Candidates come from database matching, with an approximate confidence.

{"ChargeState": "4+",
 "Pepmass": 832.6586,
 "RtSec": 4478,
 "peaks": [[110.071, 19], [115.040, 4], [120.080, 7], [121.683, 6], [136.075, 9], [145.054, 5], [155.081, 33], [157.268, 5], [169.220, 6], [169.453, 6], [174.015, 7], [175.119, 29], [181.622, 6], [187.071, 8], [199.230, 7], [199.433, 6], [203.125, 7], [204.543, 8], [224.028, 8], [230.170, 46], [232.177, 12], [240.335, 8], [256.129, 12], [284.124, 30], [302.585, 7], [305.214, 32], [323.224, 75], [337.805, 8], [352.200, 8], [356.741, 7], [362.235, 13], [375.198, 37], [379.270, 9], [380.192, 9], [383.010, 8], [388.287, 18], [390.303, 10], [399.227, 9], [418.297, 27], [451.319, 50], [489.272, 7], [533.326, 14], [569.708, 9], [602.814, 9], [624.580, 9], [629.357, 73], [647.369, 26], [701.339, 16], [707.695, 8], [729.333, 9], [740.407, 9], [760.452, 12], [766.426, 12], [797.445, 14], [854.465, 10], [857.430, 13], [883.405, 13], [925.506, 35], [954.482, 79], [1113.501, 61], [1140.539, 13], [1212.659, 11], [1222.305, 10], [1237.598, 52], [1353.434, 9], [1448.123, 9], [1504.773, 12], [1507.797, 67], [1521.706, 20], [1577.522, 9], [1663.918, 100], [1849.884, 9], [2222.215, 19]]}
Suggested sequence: [TMTpro]-GPP[Oxidation]GPAGAPGPQGFQGNPGEPGEPGVSGPMGPR
Posterior probability: 0.35
Measured neutral mass: 3326.605 Da
Peaks accounted for: 175.119 [y1+] | 701.339 [y7+] | 857.430 [y9+] | 954.482 [y10+] | 1140.539 [y12+] | 1237.598 [y13+] | 362.235 [b1+] | 629.357 [b4+] | 797.445 [b6+] | 854.465 [b7+] | 925.506 [b8+] | 284.124 [int. PGE] | 380.192 [int. PGPQ] | 120.080 [imm(F)] | 305.214 [cleaved tag]

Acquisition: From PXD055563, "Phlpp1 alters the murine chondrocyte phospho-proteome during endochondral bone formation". The sample was prepared from Mus musculus. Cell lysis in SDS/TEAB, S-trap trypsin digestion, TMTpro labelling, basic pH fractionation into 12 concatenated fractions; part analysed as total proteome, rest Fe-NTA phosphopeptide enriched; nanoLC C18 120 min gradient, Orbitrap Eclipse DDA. The proteins were cleaved with trypsin.